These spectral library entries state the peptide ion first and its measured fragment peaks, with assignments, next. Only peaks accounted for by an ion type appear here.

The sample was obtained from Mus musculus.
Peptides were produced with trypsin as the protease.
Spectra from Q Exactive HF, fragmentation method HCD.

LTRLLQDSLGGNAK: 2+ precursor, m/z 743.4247
101.071 : 0.23 Imm-Q
129.102 : 1.00 y1-H2O
130.087 : 0.47 y1-NH3
147.113 : 0.94 y1
218.150 : 0.40 y2
227.176 : 0.26 internal LL
300.130 : 0.07 internal GGNA
315.168 : 0.09 y3-NH3
332.196 : 0.11 y3
389.217 : 0.11 y4
446.235 : 0.46 y5
559.327 : 0.08 y6
597.414 : 0.28 b5
646.350 : 0.59 y7
670.373 : 0.12 b13++
686.882 : 0.07 y13++
725.475 : 0.25 b6
734.427 : 0.49 precursor-H2O++
734.916 : 0.69 precursor-NH3++
761.391 : 0.27 y8
840.496 : 0.76 b7
889.441 : 0.22 y9
927.530 : 0.32 b8
1002.527 : 0.10 y10
1012.623 : 0.26 a9
1040.618 : 0.46 b9
1097.639 : 0.34 b10
1115.612 : 0.25 y11
1154.656 : 0.42 b11
1268.678 : 0.42 b12
1311.750 : 0.23 a13
1339.726 : 0.42 b13
Confidence: 0.99

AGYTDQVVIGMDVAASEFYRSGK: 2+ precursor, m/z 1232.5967
136.076 : 0.26 Imm-Y
244.093 : 0.10 internal DQ
292.129 : 0.12 b3
343.161 : 0.15 internal DQV
345.140 : 0.17 internal TDQ
375.167 : 0.11 b4-H2O
393.176 : 0.15 b4
442.229 : 0.08 internal DQVV
444.209 : 0.14 internal TDQV
447.272 : 0.12 y4
490.194 : 0.15 b5-H2O
508.204 : 0.29 b5
610.333 : 0.15 y5
618.251 : 0.25 b6-H2O
636.263 : 0.41 b6
707.337 : 0.23 a7
717.320 : 0.32 b7-H2O
735.331 : 0.81 b7
757.400 : 0.23 y6
806.405 : 0.10 a8
816.391 : 0.26 b8-H2O
834.399 : 0.63 b8
886.442 : 0.11 y7
947.485 : 0.26 b9
970.489 : 0.09 y18-NH3++
970.986 : 0.16 y18-NH3++ 13C
973.476 : 0.26 y8
1004.507 : 0.09 b10
1044.511 : 0.31 y9
1115.551 : 0.35 y10
1116.552 : 0.39 y10 13C
1214.618 : 0.35 y11
1215.618 : 0.46 y11 13C
1329.645 : 0.27 y12
1330.647 : 0.37 y12 13C
1460.690 : 0.16 y13
1500.692 : 0.09 y14-NH3
1517.714 : 1.00 y14
1630.792 : 0.49 y15
1729.870 : 0.34 y16
Confidence: 0.99

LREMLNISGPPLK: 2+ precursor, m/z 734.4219
129.102 : 0.47 y1-H2O
130.086 : 0.41 y1-NH3
147.113 : 0.74 y1
253.166 : 0.11 b2-NH3
357.250 : 0.12 y3
454.303 : 0.41 y4
498.772 : 0.09 b9-H2O++
511.325 : 0.23 y5
556.300 : 0.14 b10++
598.353 : 0.29 y6
643.362 : 0.10 b5
711.444 : 0.07 y7
725.417 : 0.26 precursor-H2O++
757.406 : 0.23 b6
825.488 : 0.11 y8
842.494 : 0.15 a7
870.492 : 0.21 b7
957.519 : 0.23 b8
986.546 : 0.10 a9
1014.542 : 1.00 b9
1111.610 : 0.07 b10
1198.641 : 0.10 y11
1293.735 : 0.19 a12
1321.729 : 0.34 b12
Confidence: 0.99

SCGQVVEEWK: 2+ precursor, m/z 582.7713
101.071 : 0.31 Imm-Q
102.055 : 0.13 Imm-E
129.102 : 0.44 y1-H2O
130.087 : 0.34 y1-NH3
147.113 : 0.55 y1
159.092 : 0.12 Imm-W
163.054 : 0.81 a2
191.049 : 0.59 b2
333.193 : 0.47 y2
376.127 : 0.24 b4
444.226 : 0.12 y3-H2O
462.230 : 0.17 y3
475.198 : 0.12 b5
573.268 : 0.11 y4-H2O
591.278 : 0.47 y4
690.346 : 1.00 y5
789.416 : 0.92 y6
957.462 : 0.12 y8-NH3
974.495 : 0.41 y8
Confidence: 0.99

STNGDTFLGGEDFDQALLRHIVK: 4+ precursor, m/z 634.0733
102.056 : 0.10 Imm-E
110.072 : 0.06 Imm-H
120.081 : 0.84 Imm-F
129.102 : 0.18 y1-H2O
130.086 : 0.12 y1-NH3
143.118 : 0.40 internal LG-CO
147.113 : 0.25 y1
161.092 : 0.09 a2
171.113 : 0.18 internal LG
189.087 : 0.08 b2
246.181 : 0.08 y2
359.265 : 0.07 y3
539.349 : 0.07 y9++
558.218 : 0.07 b6-H2O
596.865 : 0.10 y10++
705.281 : 0.13 b7-H2O
723.292 : 0.16 b7
727.910 : 0.32 y12++
792.435 : 0.09 y13++
820.943 : 0.20 y14++
840.456 : 0.07 y15-H2O++
840.944 : 0.08 y15-NH3++
849.453 : 1.00 y15++
905.997 : 0.21 y16++
1077.697 : 0.05 y9
Confidence: 0.99